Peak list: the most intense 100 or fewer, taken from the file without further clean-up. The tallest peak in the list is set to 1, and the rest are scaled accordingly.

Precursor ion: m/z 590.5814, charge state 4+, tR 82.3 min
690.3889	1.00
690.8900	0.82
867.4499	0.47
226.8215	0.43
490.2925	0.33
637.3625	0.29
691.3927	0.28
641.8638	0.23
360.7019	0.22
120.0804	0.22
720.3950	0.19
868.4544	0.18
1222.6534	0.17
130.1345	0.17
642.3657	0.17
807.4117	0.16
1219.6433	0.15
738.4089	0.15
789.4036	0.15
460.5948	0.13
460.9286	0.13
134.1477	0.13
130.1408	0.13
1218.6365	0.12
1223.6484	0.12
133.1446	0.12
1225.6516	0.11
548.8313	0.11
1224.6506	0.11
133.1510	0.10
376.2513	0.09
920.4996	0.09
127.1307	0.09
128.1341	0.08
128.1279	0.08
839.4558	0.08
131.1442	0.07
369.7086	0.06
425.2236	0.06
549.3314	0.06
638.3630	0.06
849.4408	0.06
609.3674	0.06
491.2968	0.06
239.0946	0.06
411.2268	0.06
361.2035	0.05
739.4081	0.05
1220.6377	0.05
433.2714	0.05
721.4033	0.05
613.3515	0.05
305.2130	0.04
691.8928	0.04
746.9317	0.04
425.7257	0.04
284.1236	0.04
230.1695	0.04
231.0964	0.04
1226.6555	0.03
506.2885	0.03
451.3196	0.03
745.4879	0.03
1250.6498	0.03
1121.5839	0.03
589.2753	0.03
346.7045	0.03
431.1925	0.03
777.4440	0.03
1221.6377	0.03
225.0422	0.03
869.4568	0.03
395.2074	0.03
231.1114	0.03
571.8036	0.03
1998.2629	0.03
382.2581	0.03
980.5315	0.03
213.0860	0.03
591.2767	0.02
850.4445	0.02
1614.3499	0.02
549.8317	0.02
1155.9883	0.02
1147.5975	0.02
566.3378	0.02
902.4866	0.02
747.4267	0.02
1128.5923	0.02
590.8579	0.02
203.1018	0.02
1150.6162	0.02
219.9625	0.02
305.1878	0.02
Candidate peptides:
* [TMTpro]-AGGFTEIPGEFWVGK[TMTpro]R - 0.99
Formula: C98[13C]14H169N23[15N]4O28; Precursor mass error: -0.7 ppm; Matched intensity: 70%; Bond coverage: 11 of 15; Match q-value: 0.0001; Protein: Maltoporin (lamB, Q6MNL8); Precursor neutral mass: 2358.296 Da; Residues the ladder does not order: F11-W12, V13-R16
Peak labels: [(120.0804, "imm F"), (127.1307, "reporter ion"), (128.1279, "reporter ion"), (128.1341, "reporter ion"), (130.1345, "reporter ion"), (130.1408, "reporter ion"), (131.1442, "reporter ion"), (133.1446, "reporter ion"), (133.1510, "reporter ion"), (134.1477, "reporter ion"), (203.1018, "int. TE-CO"), (213.0860, "int. TE-H2O"), (231.0964, "int. TE"), (284.1236, "int. PGE"), (305.2130, "whole tag"), (376.2513, "b1"), (382.2581, "y4 2+"), (431.1925, "int. PGEF"), (433.2714, "b2"), (460.5948, "y9 3+"), (460.9286, "y9 3+ M+1"), (490.2925, "b3"), (491.2968, "b3 M+1"), (548.8313, "y6 2+"), (549.3314, "y6 2+ M+1"), (549.8317, "y6 2+ M+2"), (609.3674, "a4"), (613.3515, "y7 2+"), (637.3625, "b4"), (638.3630, "b4 M+1"), (641.8638, "y8 2+"), (642.3657, "y8 2+ M+1"), (690.3889, "y9 2+"), (690.8900, "y9 2+ M+1"), (691.3927, "y9 2+ M+2"), (691.8928, "y9 2+ M+3"), (720.3950, "b5-H2O"), (721.4033, "b5-H2O M+1"), (738.4089, "b5"), (739.4081, "b5 M+1"), (746.9317, "y10 2+"), (747.4267, "y10 2+ M+1"), (839.4558, "a6"), (849.4408, "b6-H2O"), (850.4445, "b6-H2O M+1"), (867.4499, "b6"), (868.4544, "b6 M+1"), (869.4568, "b6 M+2"), (980.5315, "b7")]

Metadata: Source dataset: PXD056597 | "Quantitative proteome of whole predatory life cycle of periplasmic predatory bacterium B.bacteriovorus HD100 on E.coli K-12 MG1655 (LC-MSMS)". In terms of species, the sample is from Bdellovibrio bacteriovorus HD100. Sample details: strain: HD100 and K-12 MG1655; material: cell pellet; genotype: wild type; medium: Ca/HEPES buffer. The digesting enzyme was trypsin. Acquisition instrument: Orbitrap Fusion Lumos.